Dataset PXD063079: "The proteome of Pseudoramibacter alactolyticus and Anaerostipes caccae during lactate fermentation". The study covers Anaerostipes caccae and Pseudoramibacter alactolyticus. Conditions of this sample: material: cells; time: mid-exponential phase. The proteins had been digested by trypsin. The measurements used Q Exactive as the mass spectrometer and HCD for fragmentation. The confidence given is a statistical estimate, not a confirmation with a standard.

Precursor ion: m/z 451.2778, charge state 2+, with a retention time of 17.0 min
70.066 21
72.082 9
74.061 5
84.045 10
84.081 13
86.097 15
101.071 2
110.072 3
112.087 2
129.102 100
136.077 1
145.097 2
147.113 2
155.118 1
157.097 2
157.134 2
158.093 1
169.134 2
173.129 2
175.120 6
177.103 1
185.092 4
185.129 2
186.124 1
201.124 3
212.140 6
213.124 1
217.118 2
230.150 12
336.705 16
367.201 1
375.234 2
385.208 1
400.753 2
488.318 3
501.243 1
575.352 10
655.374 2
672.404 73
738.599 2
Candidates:
1) TKPSISIR, 0.99
Modifications: none
Monoisotopic mass: 900.5393 Da
Precursor mass error: +2.0 ppm
Bonds covered: 6 of 7
From protein: PHP domain protein (ANACAC_02841, B0MH79)
Peak assignments:
175.120  y1
375.234  y3
488.318  y4
575.352  y5
672.404  y6
336.705  y6²⁺
400.753  y7²⁺
230.150  b2
158.093  y1-NH3
655.374  y6-NH3
212.140  b2-H2O
213.124  b2-NH3
74.061  a1
157.097  internal-PS-CO
173.129  internal-SI-CO
185.092  internal-PS
201.124  internal-SI
385.208  internal-PSIS
70.066  Imm-P
84.081  Imm-K-NH3
86.097  Imm-L/I
112.087  Imm-R-NH3